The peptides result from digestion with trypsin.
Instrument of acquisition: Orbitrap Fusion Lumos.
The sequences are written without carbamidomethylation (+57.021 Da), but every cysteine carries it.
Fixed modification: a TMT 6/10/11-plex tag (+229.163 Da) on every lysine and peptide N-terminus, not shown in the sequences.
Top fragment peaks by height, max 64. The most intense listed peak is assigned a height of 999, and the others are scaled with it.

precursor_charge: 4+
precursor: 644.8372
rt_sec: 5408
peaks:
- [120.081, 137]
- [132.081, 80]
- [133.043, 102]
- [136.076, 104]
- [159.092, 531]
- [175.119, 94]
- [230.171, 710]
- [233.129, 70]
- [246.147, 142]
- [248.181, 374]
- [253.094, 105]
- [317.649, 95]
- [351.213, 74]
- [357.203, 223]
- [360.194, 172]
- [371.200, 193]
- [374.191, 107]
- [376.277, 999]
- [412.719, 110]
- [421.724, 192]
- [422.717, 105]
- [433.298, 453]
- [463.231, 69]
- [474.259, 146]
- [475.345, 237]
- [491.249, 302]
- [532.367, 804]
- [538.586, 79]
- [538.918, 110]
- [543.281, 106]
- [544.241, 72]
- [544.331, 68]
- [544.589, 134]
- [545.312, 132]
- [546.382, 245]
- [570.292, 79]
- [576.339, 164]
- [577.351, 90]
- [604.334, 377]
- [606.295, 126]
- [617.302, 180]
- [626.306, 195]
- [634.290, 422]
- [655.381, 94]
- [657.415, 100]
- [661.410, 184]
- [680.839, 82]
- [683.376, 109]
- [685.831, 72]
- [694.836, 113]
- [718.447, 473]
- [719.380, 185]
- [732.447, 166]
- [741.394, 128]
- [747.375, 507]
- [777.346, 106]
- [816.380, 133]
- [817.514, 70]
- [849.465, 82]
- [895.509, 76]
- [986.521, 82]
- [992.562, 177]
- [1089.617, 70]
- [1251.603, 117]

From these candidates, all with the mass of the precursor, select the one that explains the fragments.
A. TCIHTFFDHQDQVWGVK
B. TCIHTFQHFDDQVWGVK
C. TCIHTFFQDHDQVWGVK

Best fit: A
b and y ions that find a matching peak: 15 for A, 12 for B and 12 for C.

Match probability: 99%
Ion assignments:
120.081: imm F
133.043: imm C(cam)
159.092: imm W
230.171: tag ion
253.094: internal DH
351.213: y4-NH3++
371.200: b4++
376.277: y1+
412.719: b5-H2O++
421.724: b5++
475.345: y2+
491.249: b2+
532.367: y3+
544.589: b11+++
576.339: a3+
604.334: b3+
617.302: b8-H2O++
626.306: b8++
685.831: b9-H2O++
694.836: b9++
718.447: y4+
741.394: b4+
816.380: b11++
817.514: y5+
1251.603: b8+